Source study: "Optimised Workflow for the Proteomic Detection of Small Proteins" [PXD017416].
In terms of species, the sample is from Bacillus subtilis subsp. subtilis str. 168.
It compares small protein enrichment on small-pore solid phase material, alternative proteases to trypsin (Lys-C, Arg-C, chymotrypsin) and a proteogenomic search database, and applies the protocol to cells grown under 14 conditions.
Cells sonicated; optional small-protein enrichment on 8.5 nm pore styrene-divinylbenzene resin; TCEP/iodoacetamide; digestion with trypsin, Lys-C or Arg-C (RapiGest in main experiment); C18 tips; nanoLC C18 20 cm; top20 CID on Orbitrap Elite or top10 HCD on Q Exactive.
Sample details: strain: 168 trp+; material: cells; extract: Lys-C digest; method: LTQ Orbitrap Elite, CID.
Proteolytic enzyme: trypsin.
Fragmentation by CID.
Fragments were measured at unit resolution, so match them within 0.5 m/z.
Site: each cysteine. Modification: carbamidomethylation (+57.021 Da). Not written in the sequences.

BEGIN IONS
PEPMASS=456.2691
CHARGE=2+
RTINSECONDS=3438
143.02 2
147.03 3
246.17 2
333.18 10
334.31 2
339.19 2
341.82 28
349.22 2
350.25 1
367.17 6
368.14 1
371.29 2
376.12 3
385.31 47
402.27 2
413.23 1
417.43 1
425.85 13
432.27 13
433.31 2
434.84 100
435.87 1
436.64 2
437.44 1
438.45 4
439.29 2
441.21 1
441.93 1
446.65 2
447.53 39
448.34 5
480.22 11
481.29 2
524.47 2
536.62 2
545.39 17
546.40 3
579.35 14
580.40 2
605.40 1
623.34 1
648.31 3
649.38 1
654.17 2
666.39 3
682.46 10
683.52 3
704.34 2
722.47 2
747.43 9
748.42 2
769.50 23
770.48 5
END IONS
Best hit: (carb)-VSHLVSVK
Assignment confidence: 90%
Formula: C40H70N12O12
Mass error: +0.0 ppm
Explained intensity: 63%
Labelled peaks:
b1	143.02
y1	147.03
y3	333.18
a3	339.19
y6^2	341.82
b3-H2O	349.22
b3	367.17
b3 13C	368.14
y7^2	385.31
y4	432.27
y4 13C	433.31
parent-H2O^2	447.53
b4	480.22
b4 13C	481.29
y5	545.39
y5 13C	546.40
b5	579.35
b5 13C	580.40
b6-H2O	648.31
b6-H2O 13C	649.38
b6	666.39
y6	682.46
y6 13C	683.52
b7-H2O	747.43
b7-H2O 13C	748.42
y7	769.50
y7 13C	770.48